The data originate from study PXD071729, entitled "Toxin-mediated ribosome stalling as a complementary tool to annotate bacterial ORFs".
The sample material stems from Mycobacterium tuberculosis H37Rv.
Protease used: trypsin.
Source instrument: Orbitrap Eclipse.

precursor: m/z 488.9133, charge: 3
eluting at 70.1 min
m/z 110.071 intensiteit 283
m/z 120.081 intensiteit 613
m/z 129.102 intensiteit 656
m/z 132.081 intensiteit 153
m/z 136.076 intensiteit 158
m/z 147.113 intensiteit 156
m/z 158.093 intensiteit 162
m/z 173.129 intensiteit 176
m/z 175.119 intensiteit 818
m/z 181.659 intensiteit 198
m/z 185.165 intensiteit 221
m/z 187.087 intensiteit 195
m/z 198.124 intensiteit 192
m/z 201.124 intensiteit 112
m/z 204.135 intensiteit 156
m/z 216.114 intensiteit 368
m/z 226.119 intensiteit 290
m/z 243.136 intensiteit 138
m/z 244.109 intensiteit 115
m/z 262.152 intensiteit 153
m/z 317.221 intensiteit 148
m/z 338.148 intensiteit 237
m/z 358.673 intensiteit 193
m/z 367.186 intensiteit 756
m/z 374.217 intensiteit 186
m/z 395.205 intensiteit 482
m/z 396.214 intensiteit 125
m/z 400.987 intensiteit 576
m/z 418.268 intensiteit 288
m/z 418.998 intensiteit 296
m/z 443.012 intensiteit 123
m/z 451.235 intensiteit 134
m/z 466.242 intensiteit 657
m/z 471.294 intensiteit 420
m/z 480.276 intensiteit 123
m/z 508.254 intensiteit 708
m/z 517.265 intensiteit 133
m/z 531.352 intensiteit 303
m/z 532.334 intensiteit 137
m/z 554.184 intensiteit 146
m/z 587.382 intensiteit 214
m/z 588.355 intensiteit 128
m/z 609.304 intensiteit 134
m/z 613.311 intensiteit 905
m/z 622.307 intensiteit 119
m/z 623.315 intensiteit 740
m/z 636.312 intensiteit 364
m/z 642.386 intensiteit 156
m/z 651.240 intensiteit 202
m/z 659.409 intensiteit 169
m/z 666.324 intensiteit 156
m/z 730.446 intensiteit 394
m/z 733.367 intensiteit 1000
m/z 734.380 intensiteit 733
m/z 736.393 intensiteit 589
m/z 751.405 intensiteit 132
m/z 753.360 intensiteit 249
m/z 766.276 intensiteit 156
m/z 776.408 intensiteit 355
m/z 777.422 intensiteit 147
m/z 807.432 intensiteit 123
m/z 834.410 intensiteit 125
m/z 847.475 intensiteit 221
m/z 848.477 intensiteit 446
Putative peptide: AHELSAGSVFAGYR
Confidence: 99%
Modified residues: none | Elemental formula: C65H97N19O20 | Precursor mass error: +1.6 ppm | Bonds covered: 9 of 13 | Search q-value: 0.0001
Annotation: y5 (613.311), y1 (175.119), y4 (466.242), imm F (120.081), y3 (395.205), b4 2+ (226.119), imm H (110.071), b8 (753.360), b3 (338.148), y1-NH3 (158.093), imm Y (136.076), b7 (666.324), b6 (609.304), b4 (451.235), b9-H2O (834.410)
Probable co-eluting peptide: KNEPPGIAQITLGK (3+), giving y1 (147.113), y2 (204.135), y3 (317.221), y4 (418.268), y5 (531.352), b6 (623.315), y6 (659.409), y7 (730.446)